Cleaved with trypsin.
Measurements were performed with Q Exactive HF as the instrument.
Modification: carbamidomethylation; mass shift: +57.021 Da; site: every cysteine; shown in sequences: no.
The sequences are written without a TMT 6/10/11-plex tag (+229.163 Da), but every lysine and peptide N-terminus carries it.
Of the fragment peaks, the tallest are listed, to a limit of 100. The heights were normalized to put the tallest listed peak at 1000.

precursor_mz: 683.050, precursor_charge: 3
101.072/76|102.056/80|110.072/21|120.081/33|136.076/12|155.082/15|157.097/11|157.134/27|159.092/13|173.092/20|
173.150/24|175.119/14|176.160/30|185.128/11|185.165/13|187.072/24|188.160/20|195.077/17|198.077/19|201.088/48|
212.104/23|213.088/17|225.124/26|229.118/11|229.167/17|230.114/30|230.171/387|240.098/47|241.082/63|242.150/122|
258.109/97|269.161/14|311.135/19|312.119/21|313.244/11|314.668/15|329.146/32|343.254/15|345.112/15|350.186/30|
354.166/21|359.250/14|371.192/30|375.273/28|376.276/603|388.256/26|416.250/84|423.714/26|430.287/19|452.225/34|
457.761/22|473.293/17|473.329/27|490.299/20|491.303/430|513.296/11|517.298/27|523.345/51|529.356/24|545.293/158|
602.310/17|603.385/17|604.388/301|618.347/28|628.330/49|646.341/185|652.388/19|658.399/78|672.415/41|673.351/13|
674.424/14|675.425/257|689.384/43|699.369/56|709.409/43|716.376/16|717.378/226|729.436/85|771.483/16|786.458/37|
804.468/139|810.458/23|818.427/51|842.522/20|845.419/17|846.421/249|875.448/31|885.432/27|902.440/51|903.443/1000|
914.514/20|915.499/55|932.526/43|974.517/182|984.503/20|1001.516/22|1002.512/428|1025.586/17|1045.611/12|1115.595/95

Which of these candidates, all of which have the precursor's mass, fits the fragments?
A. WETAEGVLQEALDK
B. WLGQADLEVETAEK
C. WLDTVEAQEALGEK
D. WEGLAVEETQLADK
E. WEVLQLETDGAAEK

Option A. Matched b and y fragment ions: 15 for A, 2 for B, 3 for C, 7 for D and 3 for E.

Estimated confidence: 0.90
Assignments:
ion	m/z
Q immonium	101.07
E immonium	102.06
internal TA-H2O	155.08
internal GV	157.10
internal AL-CO	157.13
W immonium	159.09
internal TA	173.09
internal AL	185.13
internal EG	187.07
internal AE	201.09
internal LD	229.12
internal QE-CO	230.11
whole tag	230.17
internal QE-H2O	240.10
internal LQ	242.15
internal QE	258.11
internal QEA-H2O	311.14
internal QEA	329.15
y1-NH3+	359.25
internal LQE	371.19
y1+	376.28
a1+	388.26
b1+	416.25
y6-H2O++	457.76
y2-H2O+	473.29
y2+	491.30
a2+	517.30
b2+	545.29
y3+	604.39
a3+	618.35
b3-H2O+	628.33
b3+	646.34
y4-NH3+	658.40
y4+	675.43
a4+	689.38
b4-H2O+	699.37
b4+	717.38
y5-H2O+	786.46
y5+	804.47
a5+	818.43
b5+	846.42
a6+	875.45
b6-H2O+	885.43
b6+	903.44
y6-H2O+	914.51
y6-NH3+	915.50
y6+	932.53
a7+	974.52
b7-H2O+	984.50
b7+	1002.51
y7+	1045.61
b8+	1115.60